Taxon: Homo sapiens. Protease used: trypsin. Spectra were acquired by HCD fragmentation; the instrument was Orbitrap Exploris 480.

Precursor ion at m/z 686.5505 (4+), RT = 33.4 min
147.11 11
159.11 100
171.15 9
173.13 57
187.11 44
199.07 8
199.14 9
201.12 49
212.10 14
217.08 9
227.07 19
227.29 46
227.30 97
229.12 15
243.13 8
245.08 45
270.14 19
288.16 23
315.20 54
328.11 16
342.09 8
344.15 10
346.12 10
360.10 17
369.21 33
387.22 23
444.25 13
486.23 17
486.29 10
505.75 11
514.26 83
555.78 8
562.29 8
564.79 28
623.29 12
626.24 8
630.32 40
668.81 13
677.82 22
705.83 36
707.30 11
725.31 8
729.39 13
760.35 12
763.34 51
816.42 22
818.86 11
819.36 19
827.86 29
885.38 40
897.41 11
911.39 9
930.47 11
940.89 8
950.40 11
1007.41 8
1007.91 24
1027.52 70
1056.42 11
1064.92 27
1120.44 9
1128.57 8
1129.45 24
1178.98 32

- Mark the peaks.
  486.23 y(5); 623.29 y(6) +H; 760.35 y(7) +H; 897.41 y(8) +H; 505.75 y(9)++ +L; 562.29 y(10)++ +L; 705.83 y(13)++ +GDD; 763.34 y(14)++ +D; 827.86 y(15)++ +E; 885.38 y(16)++ +D; 1007.41 y(18)++ +DE; 1064.92 y(19)++ +D; 1129.45 y(20)++ +E; 1178.98 y(21)++ +V; 187.11 b(2) +SV; 288.16 b(3) +T; 387.22 b(4) +V; 486.29 b(5) +V; 818.86 y(15)-H2O++; 940.89 y(17)-H2O++; 1120.44 y(20)-H2O++; 270.14 b(3)-H2O; 369.21 b(4)-H2O; 159.11 a(2); 171.15 internal-VV-CO; 173.13 internal-VT-CO; 199.14 internal-VV; 201.12 internal-VT; 217.08 internal-ED-CO; 227.07 internal-ED-H2O; 229.12 internal-VE; 245.08 internal-ED; 342.09 internal-EDD-H2O; 344.15 internal-VED; 360.10 internal-EDD; 819.36 y(15)-H2O++ isotope

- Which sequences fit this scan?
  1. SVTVVEDDEDEDGDDLLHHHHVSGS 99%

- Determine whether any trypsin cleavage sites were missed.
  Missed sites: 0.

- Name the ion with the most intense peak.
  Ion: a(2). m/z: 159.11. Corresponds to the first 2 residues (SV), charge 1+, minus CO.

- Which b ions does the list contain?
  b2, b3, b4 and b5.